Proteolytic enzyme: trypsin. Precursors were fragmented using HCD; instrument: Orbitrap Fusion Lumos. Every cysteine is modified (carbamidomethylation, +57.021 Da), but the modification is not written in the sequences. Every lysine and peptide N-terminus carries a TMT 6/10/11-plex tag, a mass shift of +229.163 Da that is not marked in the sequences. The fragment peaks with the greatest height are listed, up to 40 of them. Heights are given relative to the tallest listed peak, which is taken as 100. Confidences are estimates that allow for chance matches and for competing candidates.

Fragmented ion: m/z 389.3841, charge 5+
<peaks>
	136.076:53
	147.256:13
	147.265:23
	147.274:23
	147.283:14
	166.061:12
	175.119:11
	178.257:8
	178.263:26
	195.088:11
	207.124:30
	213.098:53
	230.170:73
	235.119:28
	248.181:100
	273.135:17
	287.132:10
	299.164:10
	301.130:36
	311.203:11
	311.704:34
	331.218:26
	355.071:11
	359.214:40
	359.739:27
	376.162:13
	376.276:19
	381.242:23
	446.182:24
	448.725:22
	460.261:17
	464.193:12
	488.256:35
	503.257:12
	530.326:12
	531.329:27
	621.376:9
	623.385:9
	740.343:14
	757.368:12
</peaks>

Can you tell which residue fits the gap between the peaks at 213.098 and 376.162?
The observed gap, 163.064, agrees with the residue mass of tyrosine (Y), 163.063.

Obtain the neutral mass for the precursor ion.
M = (m/z − 1.00728) × 5 = 1941.884 Da.

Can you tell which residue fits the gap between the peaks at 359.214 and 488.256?
gap=129.042; residue=glutamate (E); residue mass=129.043

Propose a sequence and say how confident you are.
EEHDRHPHHYYHG (high, 99%)

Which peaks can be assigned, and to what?
136.076 → Imm-Y
195.088 → y2-H2O
213.098 → y2
230.170 → cleaved tag
331.218 → a1
359.214 → b1
376.162 → y3
448.725 → b5^2+
460.261 → a2
464.193 → int HYY
488.256 → b2
740.343 → b4

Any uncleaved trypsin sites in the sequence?
1, namely after R5.

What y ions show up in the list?
y2 and y3.

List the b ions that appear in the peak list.
b1, b2, b4 and b5.